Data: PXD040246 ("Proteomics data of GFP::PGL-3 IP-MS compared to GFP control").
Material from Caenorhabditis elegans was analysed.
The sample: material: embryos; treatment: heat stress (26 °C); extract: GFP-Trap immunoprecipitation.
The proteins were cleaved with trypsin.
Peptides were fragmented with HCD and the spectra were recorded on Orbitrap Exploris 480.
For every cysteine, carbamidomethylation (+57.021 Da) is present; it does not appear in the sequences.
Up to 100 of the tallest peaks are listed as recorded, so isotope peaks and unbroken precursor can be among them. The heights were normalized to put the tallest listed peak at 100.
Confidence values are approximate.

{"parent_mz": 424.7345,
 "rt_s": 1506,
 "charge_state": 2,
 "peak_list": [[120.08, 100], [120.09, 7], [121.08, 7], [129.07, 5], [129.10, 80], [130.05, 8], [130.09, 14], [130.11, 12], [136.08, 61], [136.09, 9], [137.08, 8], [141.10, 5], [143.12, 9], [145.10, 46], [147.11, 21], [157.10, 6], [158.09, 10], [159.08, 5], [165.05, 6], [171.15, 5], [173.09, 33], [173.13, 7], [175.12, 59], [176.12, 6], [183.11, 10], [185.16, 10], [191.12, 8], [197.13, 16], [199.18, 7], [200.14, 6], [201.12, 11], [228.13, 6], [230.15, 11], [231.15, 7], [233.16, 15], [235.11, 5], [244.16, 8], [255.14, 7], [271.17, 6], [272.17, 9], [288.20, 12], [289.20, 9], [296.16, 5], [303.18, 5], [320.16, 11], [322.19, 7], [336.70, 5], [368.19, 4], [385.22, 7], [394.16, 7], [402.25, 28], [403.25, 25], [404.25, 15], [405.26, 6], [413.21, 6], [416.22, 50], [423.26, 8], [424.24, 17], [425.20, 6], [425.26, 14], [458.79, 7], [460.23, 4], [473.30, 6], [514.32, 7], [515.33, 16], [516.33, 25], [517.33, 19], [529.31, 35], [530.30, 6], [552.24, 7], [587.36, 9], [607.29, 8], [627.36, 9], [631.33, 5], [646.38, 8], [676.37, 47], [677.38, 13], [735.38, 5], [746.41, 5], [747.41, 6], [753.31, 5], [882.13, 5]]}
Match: TAFLGSPR
How sure: very strong
Mods: none; Elemental formula: C38H61N11O11; Matched intensity: 38%; Bond coverage: 6 of 7; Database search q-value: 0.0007; Neutral mass: 847.454 Da; Order not shown by the fragments: G5-S6
Annotation: 175.12 [y1 +R] | 272.17 [y2 +P] | 416.22 [y4 +GS] | 529.31 [y5 +L] | 676.37 [y6 +F] | 747.41 [y7 +A] | 173.09 [b2 +TA] | 320.16 [b3 +F] | 158.09 [y1-NH3] | 255.14 [y2-NH3] | 145.10 [a2] | 120.08 [imm. F] | 121.08 [imm. F isotope] | 176.12 [y1 isotope] | 530.30 [y5 isotope] | 677.38 [y6 isotope]